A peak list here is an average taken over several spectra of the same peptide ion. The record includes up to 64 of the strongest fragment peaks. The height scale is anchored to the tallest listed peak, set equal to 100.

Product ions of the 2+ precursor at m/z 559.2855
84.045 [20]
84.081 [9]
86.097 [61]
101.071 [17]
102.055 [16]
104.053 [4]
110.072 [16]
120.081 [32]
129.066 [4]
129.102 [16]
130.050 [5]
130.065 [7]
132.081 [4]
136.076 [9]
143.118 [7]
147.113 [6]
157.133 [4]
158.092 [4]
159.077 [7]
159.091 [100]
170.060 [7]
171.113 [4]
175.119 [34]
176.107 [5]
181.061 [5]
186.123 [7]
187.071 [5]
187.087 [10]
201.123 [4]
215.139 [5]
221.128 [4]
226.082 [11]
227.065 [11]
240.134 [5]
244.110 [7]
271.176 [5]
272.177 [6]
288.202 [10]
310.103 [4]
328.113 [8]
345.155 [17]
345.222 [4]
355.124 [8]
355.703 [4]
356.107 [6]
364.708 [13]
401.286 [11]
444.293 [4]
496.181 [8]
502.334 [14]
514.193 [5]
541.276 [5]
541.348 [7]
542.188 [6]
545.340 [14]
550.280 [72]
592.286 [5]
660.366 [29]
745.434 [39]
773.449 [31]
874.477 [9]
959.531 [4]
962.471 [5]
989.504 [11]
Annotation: 175.119 (y1 +R), 288.202 (y2 +L), 401.286 (y3 +L), 502.334 (y4 +T), 745.434 (y6 +WG), 874.477 (y7 +E), 989.504 (y8 +N[Deamidated]), 158.092 (y1-NH3), 271.176 (y2-NH3), 541.348 (y5-H2O), 364.708 (y6-NH3++), 226.082 (b2-H2O), 227.065 (b2-NH3), 355.124 (b3-H2O), 356.107 (b3-NH3), 542.188 (b4-NH3), 101.071 (a1), 550.280 (p-H2O++), 159.077 (int(GT)), 215.139 (int(TL)), 244.110 (int(WG)), 345.155 (int(WGT)), 84.045 (immonium E-H2O), 86.097 (immonium L/I), 102.055 (immonium E), 159.091 (immonium W)
Candidate: QN[Deamidated]EWGTLLR 0.99
Chemical formula: C49H76N14O16
Calculated monoisotopic mass: 1116.5564 Da
Bonds covered: 7 of 8
Source protein: Intermembrane phospholipid transport system binding protein MlaC (mlaC, P0ADV7)
Location: 178-186
Protein's organism: Escherichia coli
Residues whose order the peaks leave open: W4-G5

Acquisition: The sample derives from Escherichia coli. The fragmentation method was HCD.